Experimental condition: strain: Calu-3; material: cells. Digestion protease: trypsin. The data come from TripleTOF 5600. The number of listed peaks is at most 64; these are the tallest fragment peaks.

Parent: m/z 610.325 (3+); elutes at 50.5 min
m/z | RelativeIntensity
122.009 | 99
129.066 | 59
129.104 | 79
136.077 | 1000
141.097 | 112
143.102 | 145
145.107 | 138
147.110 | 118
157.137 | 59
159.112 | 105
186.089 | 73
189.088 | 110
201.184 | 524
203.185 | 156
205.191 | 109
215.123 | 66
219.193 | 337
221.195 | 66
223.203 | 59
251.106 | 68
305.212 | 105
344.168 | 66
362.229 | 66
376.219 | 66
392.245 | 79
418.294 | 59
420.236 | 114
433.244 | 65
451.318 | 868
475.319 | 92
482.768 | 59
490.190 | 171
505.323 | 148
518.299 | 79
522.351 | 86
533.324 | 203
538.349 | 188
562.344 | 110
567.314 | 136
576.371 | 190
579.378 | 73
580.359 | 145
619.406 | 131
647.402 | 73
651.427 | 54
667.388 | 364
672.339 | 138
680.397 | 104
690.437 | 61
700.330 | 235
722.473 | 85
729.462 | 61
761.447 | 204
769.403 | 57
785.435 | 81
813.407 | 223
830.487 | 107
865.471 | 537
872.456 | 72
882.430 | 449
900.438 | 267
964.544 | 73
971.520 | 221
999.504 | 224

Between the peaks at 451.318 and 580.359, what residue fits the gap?
Spacing 129.041 -> glutamate (E), residue mass 129.043.

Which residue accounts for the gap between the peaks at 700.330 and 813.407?
Difference 113.077, in line with leucine or isoleucine (L/I) (residue mass 113.084).

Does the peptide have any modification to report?
Yes, this peptide has acetylation on the N-terminus, methylthio (MMTS) blocking on C2 and an iTRAQ 8-plex tag on K13.

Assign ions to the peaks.
136.077 imm(Y)
305.212 intact tag
451.318 y1
490.190 b4
562.344 y2-H2O
580.359 y2
667.388 y3
700.330 b6
813.407 b7
882.430 b8-H2O
900.438 b8
999.504 b9

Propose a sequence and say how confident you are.
[+42.0106]-AC[+45.9877]ARPLISVYSEK[+304.2054], probability 0.99

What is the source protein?
Large ribosomal subunit protein uL4 (RPL4, P36578), residues 2 to 14.

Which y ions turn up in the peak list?
y1, y2 and y3.

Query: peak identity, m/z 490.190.
m/z 490.190: b4, the first 4 residues (ACAR), charge 1+.